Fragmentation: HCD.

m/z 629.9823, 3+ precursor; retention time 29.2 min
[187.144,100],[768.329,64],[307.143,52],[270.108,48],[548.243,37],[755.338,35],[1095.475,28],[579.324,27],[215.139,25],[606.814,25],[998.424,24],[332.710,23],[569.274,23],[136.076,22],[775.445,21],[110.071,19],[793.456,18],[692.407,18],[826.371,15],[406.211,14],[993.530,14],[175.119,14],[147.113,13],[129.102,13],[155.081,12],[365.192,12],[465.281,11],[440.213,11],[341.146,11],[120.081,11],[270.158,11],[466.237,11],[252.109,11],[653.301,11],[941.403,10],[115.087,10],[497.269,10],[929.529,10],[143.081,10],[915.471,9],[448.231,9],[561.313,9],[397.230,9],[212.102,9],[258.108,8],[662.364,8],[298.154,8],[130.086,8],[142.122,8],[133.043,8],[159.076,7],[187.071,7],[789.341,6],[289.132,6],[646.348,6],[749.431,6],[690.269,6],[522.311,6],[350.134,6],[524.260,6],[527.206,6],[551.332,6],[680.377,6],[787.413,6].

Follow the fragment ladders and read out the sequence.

Precursor (3+) at m/z 629.9823: neutral mass 1886.925 Da.

Here is the y series, read from the C-terminus and starting from water plus a proton (19.018):
y1 147.113: +128.095 = K
y2 307.143: +160.030 = C(+57.02)
y3 406.211: +99.068 = V
y4 569.274: +163.063 = Y
y(n) 755.338: +186.064 = a mass that would fit W, or A + D, or E + G
y(n) 826.371: +71.033 = A
y(n) 941.403: +115.032 = D
y(n) 998.424: +57.021 = G
y(n) 1095.475: +97.051 = P
From the last y ion up to MH+: 792.46 = a gap (residues unknown)

Reading from the N-terminal end, the b series starts at a proton (1.007):
b2 215.139: +214.132 = a mass that would fit L/I + T
b4 465.281: +250.142 = a mass that would fit H + L/I
b5 579.324: +114.043 = N
b6 692.407: +113.083 = L/I
b7 793.456: +101.049 = T

From these steps alone: [214.132][250.142]NLTPGDA[186.064]YVC(+57.02)K. Read L as L or I.

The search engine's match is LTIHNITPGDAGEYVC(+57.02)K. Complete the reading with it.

214.132 Da is LT, whose residues add up to 214.132.
250.142 Da is IH, whose residues add up to 250.143.
186.064 Da is GE, whose residues add up to 186.064.
Total: 1886.920 Da calculated, 1886.925 Da from the precursor.

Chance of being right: 0.99
Assigned peaks: 147.113 -> y1+ | 307.143 -> y2+ | 406.211 -> y3+ | 569.274 -> y4+ | 755.338 -> y6+ | 826.371 -> y7+ | 941.403 -> y8+ | 998.424 -> y9+ | 1095.475 -> y10+ | 548.243 -> y10++ | 215.139 -> b2+ | 465.281 -> b4+ | 579.324 -> b5+ | 692.407 -> b6+ | 793.456 -> b7+ | 397.230 -> b7++ | 129.102 -> y1-H2O+ | 130.086 -> y1-NH3+ | 289.132 -> y2-H2O+ | 341.146 -> y5-NH3++ | 561.313 -> b5-H2O+ | 775.445 -> b7-H2O+ | 187.144 -> a2+ | 551.332 -> a5+ | 155.081 -> internal PG | 159.076 -> internal DA-CO | 187.071 -> internal DA | 252.109 -> internal HN | 258.108 -> internal AGE | 270.108 -> internal PGD | 350.134 -> internal GEY | 365.192 -> internal IHN | 466.237 -> internal TIHN | 527.206 -> internal PGDAGE | 110.071 -> imm. H | 133.043 -> imm. C(cam) | 136.076 -> imm. Y